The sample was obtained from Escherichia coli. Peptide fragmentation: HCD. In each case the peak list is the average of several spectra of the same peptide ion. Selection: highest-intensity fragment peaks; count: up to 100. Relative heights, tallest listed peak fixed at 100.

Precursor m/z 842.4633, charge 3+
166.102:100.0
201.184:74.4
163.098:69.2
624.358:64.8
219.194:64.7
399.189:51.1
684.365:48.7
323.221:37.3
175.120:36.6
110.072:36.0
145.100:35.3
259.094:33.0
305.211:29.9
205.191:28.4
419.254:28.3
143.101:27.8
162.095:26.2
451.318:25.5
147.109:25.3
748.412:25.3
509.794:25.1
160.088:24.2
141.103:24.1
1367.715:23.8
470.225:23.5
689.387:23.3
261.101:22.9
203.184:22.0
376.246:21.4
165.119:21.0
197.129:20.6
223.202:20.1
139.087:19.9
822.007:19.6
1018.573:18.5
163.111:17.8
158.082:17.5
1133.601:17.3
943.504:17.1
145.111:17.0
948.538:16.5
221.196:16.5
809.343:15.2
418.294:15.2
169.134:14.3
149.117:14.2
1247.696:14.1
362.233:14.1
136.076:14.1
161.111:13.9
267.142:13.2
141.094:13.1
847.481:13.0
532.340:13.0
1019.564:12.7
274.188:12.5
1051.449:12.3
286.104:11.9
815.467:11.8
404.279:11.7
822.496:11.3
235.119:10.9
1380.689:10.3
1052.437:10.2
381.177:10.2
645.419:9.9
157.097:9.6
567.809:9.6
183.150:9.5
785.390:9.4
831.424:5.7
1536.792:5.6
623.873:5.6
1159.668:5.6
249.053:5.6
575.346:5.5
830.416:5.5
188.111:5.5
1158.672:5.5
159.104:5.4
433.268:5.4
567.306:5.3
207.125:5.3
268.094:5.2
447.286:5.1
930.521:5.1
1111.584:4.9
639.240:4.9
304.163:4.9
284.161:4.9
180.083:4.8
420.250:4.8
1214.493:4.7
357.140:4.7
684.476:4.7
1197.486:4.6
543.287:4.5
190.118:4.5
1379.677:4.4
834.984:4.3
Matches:
1. [iTRAQ8plex]-NITDVTPIPHN[Deamidated]GC[Carbamidomethyl]RPPK[iTRAQ8plex] [0.99]
Modified residues: an iTRAQ 8-plex tag on the N-terminus, deamidation on N11, carbamidomethylation on C13 and an iTRAQ 8-plex tag on K17 | Formula: C96[13C]14H181N31[15N]2O32S | Theoretical neutral mass: 2524.3682 Da | Matched intensity: 23% | Species: Escherichia coli | Residues the ladder does not order: T3-D4, P7-I8, P9-H10, G12-R14
Peak identities:
| m/z | ion |
|---|---|
| 110.072 | imm(H) |
| 305.211 | whole tag |
| 323.221 | y3++ |
| 419.254 | b1 |
| 420.250 | b1 isotope |
| 451.318 | y1 |
| 509.794 | y6++ |
| 532.340 | b2 |
| 567.306 | y7++ |
| 645.419 | y3 |
| 684.365 | y9++ |
| 748.412 | b4 |
| 831.424 | y12-NH3++ |
| 847.481 | b5 |
| 930.521 | b6-H2O |
| 948.538 | b6 |
| 1018.573 | y6 |
| 1019.564 | y6 isotope |
| 1133.601 | y7 |
| 1158.672 | b8 |
| 1159.668 | b8 isotope |
| 1367.715 | y9 |